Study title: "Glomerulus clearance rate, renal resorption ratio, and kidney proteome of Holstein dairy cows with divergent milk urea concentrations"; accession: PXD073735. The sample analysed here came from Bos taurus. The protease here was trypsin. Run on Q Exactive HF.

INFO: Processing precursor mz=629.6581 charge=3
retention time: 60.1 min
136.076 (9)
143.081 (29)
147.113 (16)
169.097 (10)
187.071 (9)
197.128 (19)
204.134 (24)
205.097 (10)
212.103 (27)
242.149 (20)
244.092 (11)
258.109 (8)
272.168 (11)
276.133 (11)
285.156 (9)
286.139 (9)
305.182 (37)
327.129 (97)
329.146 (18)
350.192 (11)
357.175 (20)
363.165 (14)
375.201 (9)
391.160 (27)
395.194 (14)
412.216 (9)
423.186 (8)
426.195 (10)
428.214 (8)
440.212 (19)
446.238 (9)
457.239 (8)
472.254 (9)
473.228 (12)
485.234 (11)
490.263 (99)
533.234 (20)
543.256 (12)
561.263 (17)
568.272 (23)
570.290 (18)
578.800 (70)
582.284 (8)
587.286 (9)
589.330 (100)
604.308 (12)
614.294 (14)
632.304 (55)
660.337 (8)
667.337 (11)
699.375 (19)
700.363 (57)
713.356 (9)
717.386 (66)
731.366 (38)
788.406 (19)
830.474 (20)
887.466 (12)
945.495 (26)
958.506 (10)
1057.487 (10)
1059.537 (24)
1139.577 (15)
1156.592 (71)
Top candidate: AAVDAGFVPNDLQVGQTGK (0.99)
PTMs: none
Monoisotopic mass: 1885.9534 Da
Matched intensity: 85%
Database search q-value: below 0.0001
From protein: Electron transfer flavoprotein subunit alpha (ETFA, F1MWR3)
Protein positions: 250-268
Measured neutral mass: 1885.952 Da
Residues whose order the peaks leave open: G15-Q16
Annotated peaks: 143.081 = b2, 147.113 = y1, 187.071 = int. DA, 197.128 = int. VP, 204.134 = y2, 205.097 = int. GF, 212.103 = int. PN, 242.149 = b3, 244.092 = int. DAG, 276.133 = int. AGF, 285.156 = int. QVG, 286.139 = int. AVD, 305.182 = y3, 327.129 = int. PND, 350.192 = y7-H2O++, 357.175 = b4, 375.201 = int. AGFV, 391.160 = int. DAGF, 426.195 = int. VPND, 428.214 = b5, 440.212 = int. PNDL, 457.239 = a6, 472.254 = y5-H2O, 473.228 = y5-NH3, 485.234 = b6, 490.263 = y5, 568.272 = int. PNDLQ, 570.290 = y11-NH3++, 578.800 = y11++, 589.330 = y6, 604.308 = a7, 614.294 = b7-H2O, 632.304 = b7, 667.337 = int. PNDLQV, 699.375 = y7-H2O, 700.363 = y7-NH3, 713.356 = b8-H2O, 717.386 = y7, 731.366 = b8, 830.474 = y8, 945.495 = y9, 1057.487 = b11, 1059.537 = y10, 1139.577 = y11-NH3, 1156.592 = y11